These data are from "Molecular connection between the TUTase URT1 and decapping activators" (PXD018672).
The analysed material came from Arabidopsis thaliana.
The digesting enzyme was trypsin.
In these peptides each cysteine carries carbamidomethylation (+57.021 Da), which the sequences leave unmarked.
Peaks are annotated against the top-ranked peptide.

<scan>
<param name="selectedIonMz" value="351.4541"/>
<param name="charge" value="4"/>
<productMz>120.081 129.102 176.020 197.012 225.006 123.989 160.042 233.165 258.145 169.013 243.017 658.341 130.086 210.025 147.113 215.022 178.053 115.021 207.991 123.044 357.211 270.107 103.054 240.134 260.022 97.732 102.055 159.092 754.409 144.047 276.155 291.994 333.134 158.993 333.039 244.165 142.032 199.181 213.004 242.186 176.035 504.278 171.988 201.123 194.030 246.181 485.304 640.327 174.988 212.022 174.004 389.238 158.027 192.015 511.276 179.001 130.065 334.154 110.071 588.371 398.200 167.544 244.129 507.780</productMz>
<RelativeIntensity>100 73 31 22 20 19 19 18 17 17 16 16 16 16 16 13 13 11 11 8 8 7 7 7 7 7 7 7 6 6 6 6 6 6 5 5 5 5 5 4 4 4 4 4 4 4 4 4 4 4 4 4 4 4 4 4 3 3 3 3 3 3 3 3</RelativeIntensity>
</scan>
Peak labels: 102.055 [imm E], 120.081 [imm F], 129.102 [y1-H2O+], 130.086 [y1-NH3+], 147.113 [y1+], 233.165 [a2+], 244.129 [b4-NH3++], 258.145 [y2-H2O+], 270.107 [internal PGD], 276.155 [y2+], 357.211 [internal IKD], 389.238 [y3+], 398.200 [internal KPGD], 485.304 [internal KDLK], 504.278 [b4+], 507.780 [b9++], 640.327 [y6-H2O+], 658.341 [y6+]
Candidate sequences:
1. FIKDLKPGDLEK, high
Monoisotopic mass: 1401.7868 Da
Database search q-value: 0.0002
Residues the ladder does not order: F1-D4, L5-K6, P7-D9